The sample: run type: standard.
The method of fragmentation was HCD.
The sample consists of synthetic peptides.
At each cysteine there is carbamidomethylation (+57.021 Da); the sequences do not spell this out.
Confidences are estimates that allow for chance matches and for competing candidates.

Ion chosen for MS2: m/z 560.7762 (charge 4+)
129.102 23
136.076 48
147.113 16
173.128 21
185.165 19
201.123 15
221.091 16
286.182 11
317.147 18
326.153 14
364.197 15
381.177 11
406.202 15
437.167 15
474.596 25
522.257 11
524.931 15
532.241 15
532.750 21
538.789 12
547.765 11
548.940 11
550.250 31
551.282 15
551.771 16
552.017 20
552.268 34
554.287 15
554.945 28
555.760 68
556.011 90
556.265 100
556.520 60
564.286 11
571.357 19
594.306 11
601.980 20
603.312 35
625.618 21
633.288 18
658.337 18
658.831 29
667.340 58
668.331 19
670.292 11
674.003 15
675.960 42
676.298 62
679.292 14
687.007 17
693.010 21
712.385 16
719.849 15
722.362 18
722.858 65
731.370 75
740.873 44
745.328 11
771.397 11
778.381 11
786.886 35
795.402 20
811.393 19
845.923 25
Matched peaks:
- 147.113: y1
- 538.789: y9^2
- 603.312: y10^2
- 667.340: y11^2
- 731.370: y12^2
- 795.402: y13^2
- 845.923: y14^2
- 564.286: y14^3
- 601.980: y15^3
- 674.003: y17^3
- 693.010: y18^3
- 221.091: b2
- 437.167: b4
- 550.250: b5
- 129.102: y1-H2O
- 594.306: y10-H2O^2
- 658.337: y11-H2O^2
- 658.831: y11-NH3^2
- 722.362: y12-H2O^2
- 722.858: y12-NH3^2
- 786.886: y13-NH3^2
- 532.241: b5-H2O
- 633.288: b6-H2O
- 522.257: a5
- 556.520: prec-NH3^4
- 136.076: Imm-Y
Likeliest peptide: YGSELTQQQETHTGEKLYK
Confidence in the match: 0.99
Mods: none; Calculated monoisotopic mass: 2239.0757 Da; Mass error: +0.0 ppm; Explained intensity: 43%; Bond coverage: 10 of 18; Precursor neutral mass: 2239.076 Da